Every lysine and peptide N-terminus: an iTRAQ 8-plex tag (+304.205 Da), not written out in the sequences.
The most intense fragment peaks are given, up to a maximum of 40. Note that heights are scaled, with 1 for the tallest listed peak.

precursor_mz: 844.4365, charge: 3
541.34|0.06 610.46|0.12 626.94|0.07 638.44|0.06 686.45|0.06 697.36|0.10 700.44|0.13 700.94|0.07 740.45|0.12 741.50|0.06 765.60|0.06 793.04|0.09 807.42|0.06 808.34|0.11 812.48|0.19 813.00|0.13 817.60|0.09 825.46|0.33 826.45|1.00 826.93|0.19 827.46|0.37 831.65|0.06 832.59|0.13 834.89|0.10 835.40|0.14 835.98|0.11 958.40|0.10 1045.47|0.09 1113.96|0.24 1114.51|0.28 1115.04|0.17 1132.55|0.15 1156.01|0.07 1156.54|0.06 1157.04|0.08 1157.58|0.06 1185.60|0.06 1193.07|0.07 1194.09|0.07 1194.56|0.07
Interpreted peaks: 610.46 y6; 697.36 y7; 958.40 y10; 1045.47 y11; 1132.55 y12; 825.46 y18^2+; 541.34 b5^2+; 626.94 b8^2+; 700.44 b9^2+; 1114.51 y12-H2O; 835.40 b13-H2O^2+
Peptide call: SKGSLGGGFSSGGFSGGSFSR - very likely, 90%
Modified residues: only the fixed ones
Chemical formula: C96[13C]14H171N31[15N]2O35
Calculated monoisotopic mass: 2530.3026 Da
Bond coverage: 8 of 20
From protein: Keratin, type I cytoskeletal 10 (KRT10, P13645)
Protein positions: 39-59

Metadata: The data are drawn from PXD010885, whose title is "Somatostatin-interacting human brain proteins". The biological source of the sample is Homo sapiens. Streptavidin bead capture with biotinylated SST baits, acidic elution, TCEP reduction, 4-vinylpyridine alkylation, trypsin digestion, iTRAQ 8-plex labelling, pooled; C18 or high pH fractionation; nanoLC C18 on Orbitrap Fusion, SPS-MS3 (CID MS2, HCD MS3). Sample conditions: material: brain frontal lobe extract; clinical group: non-dementia postmortem; extract: streptavidin affinity capture eluate with biotinylated somatostatin peptide baits; mixed baits: SST28, SST14, SST14Δ7–10 control. For digestion, trypsin was used. Acquisition: CID on Orbitrap Fusion ETD. MS2 resolution: low (0.5 m/z tolerance).